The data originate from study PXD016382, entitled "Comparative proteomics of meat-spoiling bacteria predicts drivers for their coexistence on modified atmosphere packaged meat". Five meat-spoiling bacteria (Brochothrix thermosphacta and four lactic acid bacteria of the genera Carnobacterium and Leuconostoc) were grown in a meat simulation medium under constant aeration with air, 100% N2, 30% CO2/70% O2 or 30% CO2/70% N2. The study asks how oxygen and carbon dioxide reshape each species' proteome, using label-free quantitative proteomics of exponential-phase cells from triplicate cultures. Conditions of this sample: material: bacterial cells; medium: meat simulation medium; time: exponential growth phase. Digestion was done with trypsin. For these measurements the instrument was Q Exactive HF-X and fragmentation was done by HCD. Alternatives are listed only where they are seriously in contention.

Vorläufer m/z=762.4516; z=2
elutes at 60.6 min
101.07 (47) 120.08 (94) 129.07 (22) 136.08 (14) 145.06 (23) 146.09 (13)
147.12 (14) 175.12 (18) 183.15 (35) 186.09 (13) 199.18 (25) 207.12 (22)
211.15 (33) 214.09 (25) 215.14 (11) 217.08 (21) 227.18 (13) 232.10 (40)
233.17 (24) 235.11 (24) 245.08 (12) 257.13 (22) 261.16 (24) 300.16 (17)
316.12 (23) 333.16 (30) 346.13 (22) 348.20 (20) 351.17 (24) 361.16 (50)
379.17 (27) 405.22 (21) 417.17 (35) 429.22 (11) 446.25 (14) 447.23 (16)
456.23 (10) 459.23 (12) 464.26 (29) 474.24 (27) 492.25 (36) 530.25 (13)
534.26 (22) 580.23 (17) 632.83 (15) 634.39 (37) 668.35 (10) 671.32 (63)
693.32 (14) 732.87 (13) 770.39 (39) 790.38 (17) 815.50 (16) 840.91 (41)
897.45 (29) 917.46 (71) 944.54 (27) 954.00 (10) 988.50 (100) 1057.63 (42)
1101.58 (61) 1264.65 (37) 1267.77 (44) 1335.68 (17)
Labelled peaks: none made
Possible identities: unidentified
Precursor neutral mass: 1522.889 Da